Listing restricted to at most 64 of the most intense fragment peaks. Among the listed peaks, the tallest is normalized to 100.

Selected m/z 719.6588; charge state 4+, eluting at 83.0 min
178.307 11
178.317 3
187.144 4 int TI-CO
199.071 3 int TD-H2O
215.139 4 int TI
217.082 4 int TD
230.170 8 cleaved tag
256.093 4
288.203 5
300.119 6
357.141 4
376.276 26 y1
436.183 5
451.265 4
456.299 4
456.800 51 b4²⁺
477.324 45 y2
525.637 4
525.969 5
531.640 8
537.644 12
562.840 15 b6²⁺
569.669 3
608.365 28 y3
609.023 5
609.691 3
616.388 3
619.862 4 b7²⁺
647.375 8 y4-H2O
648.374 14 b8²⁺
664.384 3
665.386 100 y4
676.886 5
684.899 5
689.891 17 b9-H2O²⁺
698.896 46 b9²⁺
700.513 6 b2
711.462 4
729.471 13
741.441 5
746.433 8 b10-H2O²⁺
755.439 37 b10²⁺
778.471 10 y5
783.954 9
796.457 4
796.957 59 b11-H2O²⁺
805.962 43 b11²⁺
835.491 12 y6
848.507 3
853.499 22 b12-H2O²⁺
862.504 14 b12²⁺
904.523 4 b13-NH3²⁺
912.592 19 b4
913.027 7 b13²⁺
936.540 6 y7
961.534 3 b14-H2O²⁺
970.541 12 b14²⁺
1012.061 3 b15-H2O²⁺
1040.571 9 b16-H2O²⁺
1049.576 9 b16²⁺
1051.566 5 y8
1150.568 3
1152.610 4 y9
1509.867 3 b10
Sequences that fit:
1. (tmt)-IK(tmt)PDPDNGTITITDTGIGMTK(tmt) (99%)
Modifications: a TMT 6/10/11-plex tag on the N-terminus, a TMT 6/10/11-plex tag on K2 and a TMT 6/10/11-plex tag on K21 | Calculated mass: 2874.5981 Da | Error: +2.8 ppm | Matched intensity: 82% | Backbone bonds with an ion: 17 of 20 | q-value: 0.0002 | Residues the ladder does not order: I1-K2, P3-D4, P5-D6

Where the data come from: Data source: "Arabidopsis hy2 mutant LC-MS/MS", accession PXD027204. Species: Arabidopsis thaliana. Experimental condition: strain: Col-4; material: seedlings; genotype: wild type; medium: half-strength Murashige and Skoog, 1% sucrose, agar; fraction: 5. The proteins had been digested by trypsin. The peptide ions were fragmented by HCD; the mass spectrometer was Orbitrap Fusion Lumos.